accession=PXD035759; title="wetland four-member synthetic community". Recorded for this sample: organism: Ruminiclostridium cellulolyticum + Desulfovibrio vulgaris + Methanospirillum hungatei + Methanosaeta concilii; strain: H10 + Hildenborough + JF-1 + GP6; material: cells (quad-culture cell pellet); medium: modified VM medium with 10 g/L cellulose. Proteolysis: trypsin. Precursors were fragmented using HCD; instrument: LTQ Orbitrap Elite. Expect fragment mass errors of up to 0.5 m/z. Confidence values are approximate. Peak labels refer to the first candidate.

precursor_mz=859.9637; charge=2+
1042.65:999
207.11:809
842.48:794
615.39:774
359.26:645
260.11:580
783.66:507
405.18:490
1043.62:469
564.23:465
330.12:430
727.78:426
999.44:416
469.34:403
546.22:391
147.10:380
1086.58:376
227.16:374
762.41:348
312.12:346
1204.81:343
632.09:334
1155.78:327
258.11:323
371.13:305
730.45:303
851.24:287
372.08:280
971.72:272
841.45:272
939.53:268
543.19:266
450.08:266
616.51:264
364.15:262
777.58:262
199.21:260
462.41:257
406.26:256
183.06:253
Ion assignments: y1 = 147.10, a2 = 207.11, y2 = 260.11, y3 = 359.26, b3 = 364.15, b5-H2O = 546.22, b5 = 564.23, y7 = 842.48, prec-H2O^2 = 851.24, y8 = 971.72, y9 = 1042.65, y9 M+1 = 1043.62, y10 = 1155.78
Top hit: SFEEAIAELEQIVLK [0.99]
Mods: none
Mass error: -0.6 ppm
Bond coverage: 8 of 14
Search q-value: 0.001
Organism: Ruminiclostridium cellulolyticum
Observed mass: 1717.913 Da
Order not shown by the fragments: S1-E3, E4-A5, L9-I12